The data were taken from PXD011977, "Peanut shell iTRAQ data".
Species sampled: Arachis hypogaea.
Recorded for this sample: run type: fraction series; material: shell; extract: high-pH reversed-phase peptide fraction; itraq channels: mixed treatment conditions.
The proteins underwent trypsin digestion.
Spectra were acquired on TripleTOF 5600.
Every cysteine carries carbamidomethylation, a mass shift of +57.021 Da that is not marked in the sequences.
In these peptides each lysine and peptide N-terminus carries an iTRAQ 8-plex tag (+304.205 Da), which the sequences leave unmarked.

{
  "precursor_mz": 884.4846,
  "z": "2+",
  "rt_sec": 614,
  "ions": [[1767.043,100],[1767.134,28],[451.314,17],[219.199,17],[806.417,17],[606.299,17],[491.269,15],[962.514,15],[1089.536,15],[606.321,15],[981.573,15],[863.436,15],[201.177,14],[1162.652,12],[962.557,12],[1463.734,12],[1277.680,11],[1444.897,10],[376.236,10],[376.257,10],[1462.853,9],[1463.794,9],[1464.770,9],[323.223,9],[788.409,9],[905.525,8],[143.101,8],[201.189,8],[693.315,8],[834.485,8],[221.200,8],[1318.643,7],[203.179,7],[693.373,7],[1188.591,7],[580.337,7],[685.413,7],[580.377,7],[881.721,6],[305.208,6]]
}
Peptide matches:
1) ADDSIGPEVEK | 0.99
Chemical formula: C62[13C]14H126N18[15N]2O27
Calculated monoisotopic mass: 1766.9512 Da
Error: +2.0 ppm
Explained intensity: 30%
Bond coverage: 7 of 10
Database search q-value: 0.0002
Precursor neutral mass: 1766.955 Da
Residues whose order the peaks leave open: A1-D2, S4-I5, P7-E8
Annotation: cleaved tag 305.208, y1 451.314, b2 491.269, b3 606.299, b5-H2O 788.409, b5 806.417, b6 863.436, y5 905.525, y6 962.557, b8 1089.536, y8 1162.652, b9 1188.591, y9 1277.680